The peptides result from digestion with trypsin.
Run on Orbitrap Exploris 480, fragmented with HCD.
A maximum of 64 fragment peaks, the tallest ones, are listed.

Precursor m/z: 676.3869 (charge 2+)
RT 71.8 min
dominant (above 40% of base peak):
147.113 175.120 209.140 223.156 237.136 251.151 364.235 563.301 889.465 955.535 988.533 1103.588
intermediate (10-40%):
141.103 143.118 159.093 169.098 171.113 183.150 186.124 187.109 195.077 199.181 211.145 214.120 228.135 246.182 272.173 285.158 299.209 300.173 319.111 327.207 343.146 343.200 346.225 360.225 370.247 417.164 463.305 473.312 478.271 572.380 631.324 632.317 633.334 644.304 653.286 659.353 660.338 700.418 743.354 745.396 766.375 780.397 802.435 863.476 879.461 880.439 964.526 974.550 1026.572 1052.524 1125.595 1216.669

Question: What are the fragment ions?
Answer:
ion	m/z
y1+ +K	147.113
y2+ +V	246.182
y3+ +N	360.225
y4+ +L	473.312
y5+ +V	572.380
y7+ +DD	802.435
y8+ +S	889.465
y9+ +V	988.533
y10+ +H	1125.595
y10++	563.301
b3+ +ILH	364.235
b4+ +V	463.305
b7+ +SDD	780.397
b8+ +V	879.461
y3-NH3+	343.200
b3-H2O+	346.225
a2+	199.181
internal VLN	327.207
internal VSDD	417.164

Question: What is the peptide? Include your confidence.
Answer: ILHVSDDVLNVK
Reliability: almost certain, 99%

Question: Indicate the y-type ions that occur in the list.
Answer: y1, y2, y3, y4, y5, y7, y8, y9 and y10.